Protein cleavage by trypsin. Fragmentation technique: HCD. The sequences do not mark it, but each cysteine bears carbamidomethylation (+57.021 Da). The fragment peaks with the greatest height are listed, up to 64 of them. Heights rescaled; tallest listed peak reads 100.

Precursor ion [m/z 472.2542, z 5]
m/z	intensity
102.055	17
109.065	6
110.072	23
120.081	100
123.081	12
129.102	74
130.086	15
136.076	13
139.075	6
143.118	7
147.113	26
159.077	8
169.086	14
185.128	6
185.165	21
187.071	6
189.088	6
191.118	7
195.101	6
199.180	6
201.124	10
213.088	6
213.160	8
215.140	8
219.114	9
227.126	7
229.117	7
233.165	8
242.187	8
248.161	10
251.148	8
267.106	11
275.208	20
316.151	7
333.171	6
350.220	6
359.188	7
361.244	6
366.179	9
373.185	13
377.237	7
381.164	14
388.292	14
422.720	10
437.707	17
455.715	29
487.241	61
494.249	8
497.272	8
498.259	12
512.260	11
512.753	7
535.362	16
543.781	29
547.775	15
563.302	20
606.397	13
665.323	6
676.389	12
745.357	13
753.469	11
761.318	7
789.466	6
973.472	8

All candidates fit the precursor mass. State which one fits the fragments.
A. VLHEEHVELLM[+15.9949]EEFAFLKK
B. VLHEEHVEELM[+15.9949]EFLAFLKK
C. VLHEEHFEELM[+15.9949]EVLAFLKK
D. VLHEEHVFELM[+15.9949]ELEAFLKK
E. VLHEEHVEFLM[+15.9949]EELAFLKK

Selected: A, VLHEEHVELLM[+15.9949]EEFAFLKK. Count the b and y ions that match: 15 for A, 12 for B, 9 for C, 10 for D and 12 for E.

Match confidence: almost certain
Interpreted peaks:
mz,ion
102.055,imm E
110.072,imm H
120.081,imm F
129.102,y1-H2O+
130.086,y1-NH3+
147.113,y1+
185.165,a2+
191.118,internal FA-CO
201.124,internal VE-CO
213.160,b2+
219.114,internal FA
229.117,internal VE
242.187,internal LK
251.148,internal LH
267.106,internal HE
275.208,y2+
350.220,b3+
366.179,internal EHV
373.185,b6++
377.237,y6++
388.292,y3+
422.720,b7++
487.241,b8++
497.272,y8-H2O++
535.362,y4+
543.781,b9++
606.397,y5+
745.357,b6+
753.469,y6+
973.472,b8+